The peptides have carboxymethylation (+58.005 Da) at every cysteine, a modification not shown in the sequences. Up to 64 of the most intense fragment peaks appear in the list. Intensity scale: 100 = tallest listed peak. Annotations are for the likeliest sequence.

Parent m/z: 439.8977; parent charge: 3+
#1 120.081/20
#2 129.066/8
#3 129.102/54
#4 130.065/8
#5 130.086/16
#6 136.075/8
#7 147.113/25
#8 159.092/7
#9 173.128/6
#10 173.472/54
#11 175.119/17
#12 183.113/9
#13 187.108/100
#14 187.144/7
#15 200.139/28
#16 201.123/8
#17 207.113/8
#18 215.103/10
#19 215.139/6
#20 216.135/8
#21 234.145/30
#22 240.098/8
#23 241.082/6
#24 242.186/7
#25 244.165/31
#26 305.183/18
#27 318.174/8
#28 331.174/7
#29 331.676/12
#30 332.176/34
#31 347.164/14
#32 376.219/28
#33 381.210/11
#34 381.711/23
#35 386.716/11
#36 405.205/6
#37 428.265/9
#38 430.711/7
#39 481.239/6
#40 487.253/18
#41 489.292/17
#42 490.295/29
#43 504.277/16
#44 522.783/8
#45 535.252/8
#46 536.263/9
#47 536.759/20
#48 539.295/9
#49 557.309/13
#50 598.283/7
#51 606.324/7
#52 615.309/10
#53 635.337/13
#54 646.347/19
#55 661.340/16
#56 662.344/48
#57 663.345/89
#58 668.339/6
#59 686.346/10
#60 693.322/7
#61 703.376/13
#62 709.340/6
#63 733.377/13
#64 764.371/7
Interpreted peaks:
y1 +K 147.113
y2 +S 234.145
y3 +A 305.183
y4 +A 376.219
y5 +Q 504.277
b2 +KL 242.186
b3 +W 428.265
b4 +E 557.309
b5 +E 686.346
y1-18 129.102
y1-17 130.086
y2-18 216.135
y5-17 487.253
y6-17 615.309
b4-18 539.295
b5-18 668.339
imm(W) 159.092
Peptide matches:
  KLWEEQQAASK, 99%
Modifications: none | Elemental formula: C58H92N16O19 | Error: -0.9 ppm | Intensity explained: 26% | Bond coverage: 9 of 10 | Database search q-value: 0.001 | Neutral mass: 1316.671 Da

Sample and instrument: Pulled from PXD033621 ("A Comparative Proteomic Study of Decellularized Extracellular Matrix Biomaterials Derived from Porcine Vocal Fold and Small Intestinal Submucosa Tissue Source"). organism=Sus scrofa. Sample conditions: material: vocal fold; treatment: native (not decellularized). Proteolytic enzyme: trypsin. MS instrument: Orbitrap Fusion.